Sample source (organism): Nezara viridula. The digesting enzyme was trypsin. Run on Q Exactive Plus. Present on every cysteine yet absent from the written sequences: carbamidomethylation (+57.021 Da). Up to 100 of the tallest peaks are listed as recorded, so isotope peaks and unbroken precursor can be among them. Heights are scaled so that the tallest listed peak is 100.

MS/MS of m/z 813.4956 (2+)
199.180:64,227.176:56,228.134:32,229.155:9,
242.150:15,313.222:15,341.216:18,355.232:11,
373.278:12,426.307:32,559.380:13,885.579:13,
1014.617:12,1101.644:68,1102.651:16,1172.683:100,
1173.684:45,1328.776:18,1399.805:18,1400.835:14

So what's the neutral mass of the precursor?
The neutral mass is 1624.977 Da, from (m/z − 1.00728) × 2.

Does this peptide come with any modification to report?
No, nothing to report.

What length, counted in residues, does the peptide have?
The peptide is 16 residues long.

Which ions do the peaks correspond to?
1172.683,y11
1101.644,y10
199.180,a2
227.176,b2
1173.684,y11 isotope
228.134,NI internal
341.216,LAGV internal
1399.805,y14
1328.776,y13
1102.651,y10 isotope
242.150,LAG internal
559.380,y5
885.579,y8
373.278,y3
1014.617,y9
355.232,b4

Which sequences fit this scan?
LLAGVASENIVSVLLK, very strong

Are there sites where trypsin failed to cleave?
None were missed.

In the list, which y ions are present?
y3, y5, y8, y9, y10, y11, y13 and y14.

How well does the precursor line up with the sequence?
The error is +0.2 ppm, given a calculated m/z of 813.4955.